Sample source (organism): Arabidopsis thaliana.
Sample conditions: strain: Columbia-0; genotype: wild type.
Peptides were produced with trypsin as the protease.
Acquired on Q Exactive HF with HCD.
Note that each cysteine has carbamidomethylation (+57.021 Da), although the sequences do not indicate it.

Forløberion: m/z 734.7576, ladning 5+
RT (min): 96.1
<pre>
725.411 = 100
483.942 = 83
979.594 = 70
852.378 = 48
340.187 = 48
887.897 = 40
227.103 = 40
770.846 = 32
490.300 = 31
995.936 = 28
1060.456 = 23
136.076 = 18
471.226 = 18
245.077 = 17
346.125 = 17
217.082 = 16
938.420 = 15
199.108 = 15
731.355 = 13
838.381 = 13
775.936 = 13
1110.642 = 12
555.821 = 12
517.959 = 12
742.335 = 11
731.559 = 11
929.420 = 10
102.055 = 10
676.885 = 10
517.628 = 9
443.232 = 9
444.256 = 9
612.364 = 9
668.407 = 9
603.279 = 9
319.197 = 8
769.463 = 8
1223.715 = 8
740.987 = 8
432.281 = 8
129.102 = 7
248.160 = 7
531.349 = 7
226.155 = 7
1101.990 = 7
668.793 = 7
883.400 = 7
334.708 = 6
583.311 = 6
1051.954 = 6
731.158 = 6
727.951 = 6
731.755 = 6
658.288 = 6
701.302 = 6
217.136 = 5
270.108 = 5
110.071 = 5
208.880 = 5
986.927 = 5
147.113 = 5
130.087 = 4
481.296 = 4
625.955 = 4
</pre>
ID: KPEEVGAGDQGHMFGYATDETPELMPLTHVLATK
How sure: tentative, 45%
Close rivals: KPEDIGAGDQGHMFGYATDETPELMPLTHVLATK (tentative, 45%)
Another sequence also explains some of the peaks.
Observed mass: 3668.752 Da
Interpreted peaks (top candidate): y1 147.113 | y2 248.160 | y3 319.197 | y4 432.281 | y5 531.349 | y6 668.407 | y6^2+ 334.708 | y7 769.463 | y9 979.594 | y9^2+ 490.300 | y10 1110.642 | y10^2+ 555.821 | y11 1223.715 | y11^2+ 612.364 | y12^2+ 676.885 | y13^2+ 725.411 | y13^3+ 483.942 | y14^2+ 775.936 | y14^3+ 517.628 | b2 226.155 | b5 583.311 | b12^2+ 603.279 | b13^2+ 668.793 | b14^2+ 742.335 | b15^2+ 770.846 | b16^2+ 852.378 | b17^2+ 887.897 | b18^2+ 938.420 | b18^3+ 625.955 | b19^2+ 995.936 | b20^2+ 1060.456 | b21^3+ 740.987 | y1-H2O 129.102 | y1-NH3 130.087 | y9-H2O^2+ 481.296 | b18-H2O^2+ 929.420 | b19-H2O^2+ 986.927 | precursor-H2O^5+ 731.158 | precursor-NH3^5+ 731.355 | TP internal 199.108 | TD internal 217.082 | PE internal 227.103 | DE internal 245.077 | PEL internal 340.187 | TDE internal 346.125 | MPLT internal 443.232 | PELM internal 471.226 | immonium E 102.055 | immonium H 110.071 | immonium Y 136.076 | y14^3+ isotope 517.959 | precursor-NH3^5+ isotope 731.559 | precursor-NH3^5+ 2nd isotope 731.755